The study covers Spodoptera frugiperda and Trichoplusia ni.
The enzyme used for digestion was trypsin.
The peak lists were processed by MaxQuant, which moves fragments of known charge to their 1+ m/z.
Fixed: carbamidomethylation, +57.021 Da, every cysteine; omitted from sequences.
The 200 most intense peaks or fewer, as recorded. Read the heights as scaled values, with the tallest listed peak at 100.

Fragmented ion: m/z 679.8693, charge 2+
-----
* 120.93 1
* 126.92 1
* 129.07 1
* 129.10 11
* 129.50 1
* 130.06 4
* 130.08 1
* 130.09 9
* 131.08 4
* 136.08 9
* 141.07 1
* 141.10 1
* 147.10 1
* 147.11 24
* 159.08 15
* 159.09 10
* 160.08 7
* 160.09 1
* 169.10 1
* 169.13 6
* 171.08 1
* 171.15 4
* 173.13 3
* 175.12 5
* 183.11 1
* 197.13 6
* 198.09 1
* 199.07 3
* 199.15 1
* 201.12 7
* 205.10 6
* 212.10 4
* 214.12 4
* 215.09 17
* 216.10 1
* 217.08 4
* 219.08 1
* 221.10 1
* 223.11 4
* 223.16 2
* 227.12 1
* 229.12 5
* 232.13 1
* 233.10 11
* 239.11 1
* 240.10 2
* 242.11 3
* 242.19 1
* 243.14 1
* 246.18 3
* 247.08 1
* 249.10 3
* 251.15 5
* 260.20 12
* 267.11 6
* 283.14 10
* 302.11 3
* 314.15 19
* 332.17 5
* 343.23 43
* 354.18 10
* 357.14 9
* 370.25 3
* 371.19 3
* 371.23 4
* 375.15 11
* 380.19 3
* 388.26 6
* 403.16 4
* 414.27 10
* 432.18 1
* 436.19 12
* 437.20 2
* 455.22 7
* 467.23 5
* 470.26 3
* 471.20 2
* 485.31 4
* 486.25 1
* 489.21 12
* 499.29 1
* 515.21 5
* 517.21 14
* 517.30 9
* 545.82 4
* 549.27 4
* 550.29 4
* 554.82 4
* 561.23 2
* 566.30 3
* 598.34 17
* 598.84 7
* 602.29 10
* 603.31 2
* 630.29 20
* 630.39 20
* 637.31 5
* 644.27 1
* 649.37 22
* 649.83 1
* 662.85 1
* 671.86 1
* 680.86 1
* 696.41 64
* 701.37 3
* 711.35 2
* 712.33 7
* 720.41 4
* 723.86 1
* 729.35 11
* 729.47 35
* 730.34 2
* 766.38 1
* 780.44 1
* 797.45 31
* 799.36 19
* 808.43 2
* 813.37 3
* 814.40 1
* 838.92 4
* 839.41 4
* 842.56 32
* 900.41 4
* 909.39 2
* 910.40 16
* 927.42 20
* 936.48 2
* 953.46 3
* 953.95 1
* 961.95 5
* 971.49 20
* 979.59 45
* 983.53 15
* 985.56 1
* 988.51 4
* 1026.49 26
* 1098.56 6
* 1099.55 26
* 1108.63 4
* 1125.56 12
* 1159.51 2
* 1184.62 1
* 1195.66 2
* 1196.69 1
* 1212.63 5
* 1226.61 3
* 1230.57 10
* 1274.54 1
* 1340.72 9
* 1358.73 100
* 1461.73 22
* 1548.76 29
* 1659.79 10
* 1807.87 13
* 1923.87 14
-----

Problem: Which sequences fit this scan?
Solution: YSEHLVLEQLK, probability 99%

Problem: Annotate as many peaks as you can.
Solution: 129.10 = y1-H2O, 130.09 = y1-NH3, 136.08 = imm(Y), 147.11 = y1, 223.11 = a2, 233.10 = b2-H2O, 242.19 = y2-H2O, 260.20 = y2, 370.25 = y3-H2O, 371.19 = int(LEQ), 371.23 = y3-NH3, 380.19 = int(EHL), 388.26 = y3, 467.23 = int(SEHL), 470.26 = int(VLEQ), 486.25 = b8(2+), 489.21 = a4, 499.29 = y4-H2O, 517.21 = b4, 517.30 = y4, 545.82 = y9-H2O(2+), 554.82 = y9(2+), 598.34 = y10(2+), 602.29 = a5, 630.29 = b5, 630.39 = y5, 711.35 = b6-H2O, 971.49 = b8, 979.59 = y8, 1099.55 = b9, 1108.63 = y9, 1195.66 = y10, 1212.63 = b10, 1358.73 = prec

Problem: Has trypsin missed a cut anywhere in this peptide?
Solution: No, none.